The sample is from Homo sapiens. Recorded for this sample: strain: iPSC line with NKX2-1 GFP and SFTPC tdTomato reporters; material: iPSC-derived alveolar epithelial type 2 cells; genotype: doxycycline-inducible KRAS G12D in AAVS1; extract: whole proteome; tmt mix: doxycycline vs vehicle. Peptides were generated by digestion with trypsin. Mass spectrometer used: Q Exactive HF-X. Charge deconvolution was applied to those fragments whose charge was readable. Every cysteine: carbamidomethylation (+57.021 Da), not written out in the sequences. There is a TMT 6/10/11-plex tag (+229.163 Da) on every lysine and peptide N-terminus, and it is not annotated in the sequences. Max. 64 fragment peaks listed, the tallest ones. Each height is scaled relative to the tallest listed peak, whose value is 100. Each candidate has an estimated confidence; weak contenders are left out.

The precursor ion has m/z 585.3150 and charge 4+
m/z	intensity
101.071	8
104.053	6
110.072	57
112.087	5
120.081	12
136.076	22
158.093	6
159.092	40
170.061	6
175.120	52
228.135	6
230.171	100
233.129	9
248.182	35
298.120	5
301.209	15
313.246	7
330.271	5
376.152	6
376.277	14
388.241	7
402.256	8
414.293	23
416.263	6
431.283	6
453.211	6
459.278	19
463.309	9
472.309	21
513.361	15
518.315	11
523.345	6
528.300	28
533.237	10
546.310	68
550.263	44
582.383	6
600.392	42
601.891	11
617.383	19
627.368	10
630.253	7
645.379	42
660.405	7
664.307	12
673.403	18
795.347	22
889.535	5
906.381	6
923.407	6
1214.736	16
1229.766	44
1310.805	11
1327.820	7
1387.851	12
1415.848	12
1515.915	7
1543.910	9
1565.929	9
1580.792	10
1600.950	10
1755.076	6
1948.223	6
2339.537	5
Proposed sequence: TGASVLNKWQMNPYDR [confident]
Modifications: only the fixed ones
Calculated monoisotopic mass: 2337.2305 Da
Precursor error: +0.2 ppm
Bond coverage: 12 of 15
Organism: Homo sapiens
Ions assigned: 175.12 -> y1; 453.21 -> y3; 550.26 -> y4; 664.31 -> y5; 795.35 -> y6; 923.41 -> y7; 1580.79 -> y10; 388.24 -> b2; 459.28 -> b3; 546.31 -> b4; 645.38 -> b5; 1229.77 -> b8; 1415.85 -> b9; 1543.91 -> b10; 158.09 -> y1-NH3; 533.24 -> y4-NH3; 906.38 -> y7-NH3; 528.30 -> b4-H2O; 627.37 -> b5-H2O; 431.28 -> a3; 518.32 -> a4; 617.38 -> a5; 1387.85 -> a9; 1515.92 -> a10; 228.14 -> internal LN; 376.15 -> internal PYD; 472.31 -> internal NK; 101.07 -> imm Q; 104.05 -> imm M; 112.09 -> imm R-NH3; 136.08 -> imm Y; 159.09 -> imm W; 230.17 -> cleaved tag